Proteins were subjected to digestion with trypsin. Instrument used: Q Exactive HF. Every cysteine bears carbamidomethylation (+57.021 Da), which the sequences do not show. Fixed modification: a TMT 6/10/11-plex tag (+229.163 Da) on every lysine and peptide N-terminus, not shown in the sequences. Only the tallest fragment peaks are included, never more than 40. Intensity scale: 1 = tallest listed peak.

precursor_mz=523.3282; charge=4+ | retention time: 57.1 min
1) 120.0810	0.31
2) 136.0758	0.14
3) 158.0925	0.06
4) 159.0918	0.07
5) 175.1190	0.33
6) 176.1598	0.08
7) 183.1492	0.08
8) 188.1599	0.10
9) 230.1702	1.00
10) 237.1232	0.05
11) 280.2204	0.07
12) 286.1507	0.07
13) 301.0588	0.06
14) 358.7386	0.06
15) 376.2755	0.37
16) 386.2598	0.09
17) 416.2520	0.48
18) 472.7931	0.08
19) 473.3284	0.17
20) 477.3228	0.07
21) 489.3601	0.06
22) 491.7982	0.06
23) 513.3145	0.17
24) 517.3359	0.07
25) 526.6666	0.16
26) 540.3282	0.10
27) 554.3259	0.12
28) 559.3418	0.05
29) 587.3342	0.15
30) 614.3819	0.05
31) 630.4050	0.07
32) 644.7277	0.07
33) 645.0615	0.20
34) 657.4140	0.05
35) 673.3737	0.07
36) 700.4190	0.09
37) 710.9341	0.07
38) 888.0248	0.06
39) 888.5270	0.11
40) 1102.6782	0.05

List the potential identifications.
1. KEDLYLKPIQR, probability 99%

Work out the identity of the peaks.
136.0758: Y immonium | 158.0925: y1-NH3+ | 175.1190: y1+ | 230.1702: cleaved tag | 286.1507: y2-NH3+ | 358.7386: b2++ | 416.2520: b3++ | 472.7931: b4++ | 513.3145: y4+ | 526.6666: b7+++ | 554.3259: b5++ | 630.4050: y8++